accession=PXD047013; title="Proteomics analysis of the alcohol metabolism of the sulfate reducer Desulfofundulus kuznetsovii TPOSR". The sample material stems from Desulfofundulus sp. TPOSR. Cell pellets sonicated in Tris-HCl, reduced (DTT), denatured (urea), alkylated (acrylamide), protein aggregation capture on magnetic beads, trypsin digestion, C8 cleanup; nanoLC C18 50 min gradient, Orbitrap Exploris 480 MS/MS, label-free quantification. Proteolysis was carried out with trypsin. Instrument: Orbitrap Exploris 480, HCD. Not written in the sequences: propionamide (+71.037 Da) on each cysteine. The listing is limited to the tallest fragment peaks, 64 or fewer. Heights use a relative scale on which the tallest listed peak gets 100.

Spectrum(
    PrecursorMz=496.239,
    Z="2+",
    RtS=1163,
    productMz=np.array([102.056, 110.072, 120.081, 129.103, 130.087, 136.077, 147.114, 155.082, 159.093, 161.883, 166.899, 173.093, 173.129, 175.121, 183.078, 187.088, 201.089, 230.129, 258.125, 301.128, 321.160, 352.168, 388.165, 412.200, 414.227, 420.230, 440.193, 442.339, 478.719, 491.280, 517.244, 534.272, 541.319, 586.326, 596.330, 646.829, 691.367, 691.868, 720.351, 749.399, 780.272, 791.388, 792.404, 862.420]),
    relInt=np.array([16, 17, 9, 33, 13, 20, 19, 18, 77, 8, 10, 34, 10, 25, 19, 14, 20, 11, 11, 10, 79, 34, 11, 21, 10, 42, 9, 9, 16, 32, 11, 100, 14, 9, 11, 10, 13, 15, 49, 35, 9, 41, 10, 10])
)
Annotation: a1 (102.056), y1-18 (129.103), y1-17 (130.087), y1 (147.114), immonium W (159.093), a2 (173.093), b2-18 (183.078), b2 (201.089), int AW-28 (230.129), int AW (258.125), int WN (301.128), y2 (321.160), y5-17^2 (352.168), int NVC (388.165), y3 (420.230), b4-18 (440.193), y4-17 (517.244), y4 (534.272), y5 (720.351), y6 (791.388), y7 (862.420)
Putative peptide: EAAWNVCK (0.99)
Chemical formula: C43H66N12O13S
Share of listed intensity explained: 65%
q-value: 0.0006
Source protein: Dissimilatory sulfite reductase beta subunit (SAMN02745219_00873, A0A1M6DA33)
Location: 382-389
Peptide ends: one end was not made by the enzyme
Order not fixed by the main ion series: none